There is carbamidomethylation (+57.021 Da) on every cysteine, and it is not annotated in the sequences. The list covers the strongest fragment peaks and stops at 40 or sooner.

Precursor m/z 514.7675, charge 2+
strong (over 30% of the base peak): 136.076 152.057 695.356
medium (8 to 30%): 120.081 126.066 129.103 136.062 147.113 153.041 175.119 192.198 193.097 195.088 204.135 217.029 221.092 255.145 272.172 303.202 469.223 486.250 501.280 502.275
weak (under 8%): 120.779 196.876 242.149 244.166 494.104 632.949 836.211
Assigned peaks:
mz,ion
136.08,imm. Y
175.12,y1
193.10,a2
221.09,b2
255.15,y2-NH3
272.17,y2
486.25,y8++
501.28,y4
695.36,y6
What it could be:
#1 GYIGHTQPR [confident]
Mods: none
Intensity explained: 39%
Cleavages seen: 6 of 8
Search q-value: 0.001
Source protein: RNA helicase (hrpA, B4ETS2)
Protein's organism: Proteus mirabilis
Order not fixed by the main ion series: G4-H5, T6-Q7

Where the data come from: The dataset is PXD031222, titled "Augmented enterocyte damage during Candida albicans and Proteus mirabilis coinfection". Species in the dataset: Candida albicans and Proteus mirabilis HI4320. Conditions of this sample: strain: HI4320; medium: KBM cell culture medium; treatment: none (unconditioned medium); time: 5 h. Proteins were cut into peptides with trypsin. The experiment used Q Exactive HF as its mass spectrometer.